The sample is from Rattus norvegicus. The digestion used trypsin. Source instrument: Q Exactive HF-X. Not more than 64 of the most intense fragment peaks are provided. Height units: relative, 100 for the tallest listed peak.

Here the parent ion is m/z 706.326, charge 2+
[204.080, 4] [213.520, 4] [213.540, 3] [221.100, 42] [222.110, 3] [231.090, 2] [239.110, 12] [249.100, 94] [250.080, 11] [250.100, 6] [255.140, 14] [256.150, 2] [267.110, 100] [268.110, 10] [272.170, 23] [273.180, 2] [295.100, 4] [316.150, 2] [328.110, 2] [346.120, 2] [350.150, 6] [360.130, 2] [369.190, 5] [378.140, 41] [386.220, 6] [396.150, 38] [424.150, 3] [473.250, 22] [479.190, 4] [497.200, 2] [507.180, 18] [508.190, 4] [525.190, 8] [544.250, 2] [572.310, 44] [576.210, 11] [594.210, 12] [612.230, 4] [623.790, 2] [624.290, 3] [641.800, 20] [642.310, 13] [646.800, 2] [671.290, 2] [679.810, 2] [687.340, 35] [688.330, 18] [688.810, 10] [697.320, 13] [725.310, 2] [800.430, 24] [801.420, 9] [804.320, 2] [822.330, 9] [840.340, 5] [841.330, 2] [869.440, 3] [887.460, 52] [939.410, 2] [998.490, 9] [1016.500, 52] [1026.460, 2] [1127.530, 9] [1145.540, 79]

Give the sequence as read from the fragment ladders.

The uncharged mass of the precursor at m/z 706.326 (2+) is 1410.637 Da.

Series: y; read from: C-terminus; start: water plus a proton (19.018):
y2 272.170: +253.152 = a gap, perhaps P + R
y3 386.220: +114.050 = N
y4 473.250: +87.030 = S
y5 572.310: +99.060 = V
y6 687.340: +115.030 = D
y7 800.430: +113.090 = L/I
y8 887.460: +87.030 = S
y9 1016.500: +129.040 = E
y10 1145.540: +129.040 = E
Gap between the last y ion and the whole peptide (MH+): 266.10 = a gap, perhaps E + H

b series, N-terminal end first, starting from the mass of a proton (1.007):
b2 267.110: +266.103 = a gap, perhaps E + H
b3 396.150: +129.040 = E
b4 525.190: +129.040 = E
b5 612.230: +87.040 = S
b6 725.310: +113.080 = L/I
b7 840.340: +115.030 = D
b8 939.410: +99.070 = V

Partial sequence: [266.103 Da]EESLDVSN[253.152 Da]. Mass does not tell L from I, so L stands for either.

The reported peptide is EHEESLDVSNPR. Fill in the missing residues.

- EH: calculated 266.102, observed 266.103
- PR: calculated 253.154, observed 253.152
The peptide's calculated mass is 1410.638 Da.

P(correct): 99%
Fragment assignments: a2 = 239.11 | b2-H2O = 249.10 | b2 = 267.11 | y2 = 272.17 | int SLD = 316.15 | y3-NH3 = 369.19 | b3-H2O = 378.14 | y3 = 386.22 | b3 = 396.15 | y4 = 473.25 | a4 = 497.20 | b4-H2O = 507.18 | b4 = 525.19 | y5 = 572.31 | b5-H2O = 594.21 | b5 = 612.23 | y11²⁺ = 641.80 | y6 = 687.34 | parent-H2O²⁺ = 697.32 | b6 = 725.31 | y7 = 800.43 | b7-H2O = 822.33 | b7 = 840.34 | y8-H2O = 869.44 | y8 = 887.46 | b8 = 939.41 | y9-H2O = 998.49 | y9 = 1016.50 | y10-H2O = 1127.53 | y10 = 1145.54